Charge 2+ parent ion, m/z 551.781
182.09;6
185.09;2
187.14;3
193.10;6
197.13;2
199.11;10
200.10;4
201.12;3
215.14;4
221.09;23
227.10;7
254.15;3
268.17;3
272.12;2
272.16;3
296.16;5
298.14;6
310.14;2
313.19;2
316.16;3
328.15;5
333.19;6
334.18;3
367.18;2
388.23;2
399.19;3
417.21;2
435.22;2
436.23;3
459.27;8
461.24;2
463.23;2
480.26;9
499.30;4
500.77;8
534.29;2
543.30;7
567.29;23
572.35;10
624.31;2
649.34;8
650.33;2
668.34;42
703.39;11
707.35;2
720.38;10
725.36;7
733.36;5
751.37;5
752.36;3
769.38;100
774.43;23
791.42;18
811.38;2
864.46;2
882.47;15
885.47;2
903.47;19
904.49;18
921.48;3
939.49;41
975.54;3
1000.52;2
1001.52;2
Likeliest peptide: YGITTSFGTR
Confidence: 99%
Not ruled out: none found
Modified residues: none; Calculated monoisotopic mass: 1101.5455 Da; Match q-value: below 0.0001; Organism: Chlorobaculum tepidum; Neutral mass: 1101.547 Da
Fragment matches: 333.19 = y3+; 480.26 = y4+; 567.29 = y5+; 668.34 = y6+; 769.38 = y7+; 882.47 = y8+; 939.49 = y9+; 221.09 = b2+; 334.18 = b3+; 435.22 = b4+; 463.23 = y4-NH3+; 650.33 = y6-H2O+; 751.37 = y7-H2O+; 864.46 = y8-H2O+; 921.48 = y9-H2O+; 461.24 = y9-H2O++; 316.16 = b3-H2O+; 417.21 = b4-H2O+; 752.36 = b7-H2O+; 193.10 = a2+; 187.14 = internal IT-CO; 197.13 = internal IT-H2O; 215.14 = internal IT; 254.15 = internal GIT-H2O; 272.16 = internal GIT
Likely also present: TPEAMLANVR, charge 2, m/z 551.29; its peaks: 199.11 = b2+; 328.15 = b3+; 388.23 = y3+; 399.19 = b4+; 459.27 = y4+; 572.35 = y5+; 703.39 = y6+; 774.43 = y7+; 903.47 = y8+; 1000.52 = y9+

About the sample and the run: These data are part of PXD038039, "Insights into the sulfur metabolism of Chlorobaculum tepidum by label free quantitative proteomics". Organism(s): Chlorobaculum tepidum TLS. Sample details: material: whole cell lysate; time: 40 hours post incubation. Protein digestion was performed with trypsin. Ion dissociation was performed by HCD.